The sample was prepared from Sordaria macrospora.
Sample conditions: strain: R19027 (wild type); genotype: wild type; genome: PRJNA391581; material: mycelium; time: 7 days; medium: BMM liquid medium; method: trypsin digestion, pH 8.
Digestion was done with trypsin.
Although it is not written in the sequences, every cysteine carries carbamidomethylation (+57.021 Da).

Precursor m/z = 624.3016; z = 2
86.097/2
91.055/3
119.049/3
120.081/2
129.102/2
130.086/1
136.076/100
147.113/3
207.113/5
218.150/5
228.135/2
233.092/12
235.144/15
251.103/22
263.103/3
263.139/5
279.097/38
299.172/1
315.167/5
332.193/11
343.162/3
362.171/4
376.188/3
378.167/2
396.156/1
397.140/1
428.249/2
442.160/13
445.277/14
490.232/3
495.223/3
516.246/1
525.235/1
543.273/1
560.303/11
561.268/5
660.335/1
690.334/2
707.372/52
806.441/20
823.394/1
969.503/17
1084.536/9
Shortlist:
1. YDYVFDLNAK	almost certain, 99%
Elemental formula: C59H82N12O18
Theoretical neutral mass: 1246.5870 Da
Intensity explained: 91%
From protein: Putative tetrahydroxynaphthalene reductase (teh, A7DWM4)
Residues: 116-125
Species: Sordaria macrospora
Measured neutral mass: 1246.589 Da
Residues whose order the peaks leave open: none
What each peak is: 147.113: y1 | 218.150: y2 | 332.193: y3 | 445.277: y4 | 560.303: y5 | 707.372: y6 | 806.441: y7 | 969.503: y8 | 1084.536: y9 | 279.097: b2 | 442.160: b3 | 129.102: y1-H2O | 130.086: y1-NH3 | 315.167: y3-NH3 | 428.249: y4-NH3 | 543.273: y5-NH3 | 251.103: a2 | 228.135: int LN | 235.144: int YV-CO | 263.103: int FD | 263.139: int YV | 299.172: int LNA | 343.162: int DLN | 362.171: int VFD | 376.188: int FDL | 378.167: int DYV | 490.232: int FDLN | 525.235: int DYVF | 86.097: immonium L/I | 120.081: immonium F | 136.076: immonium Y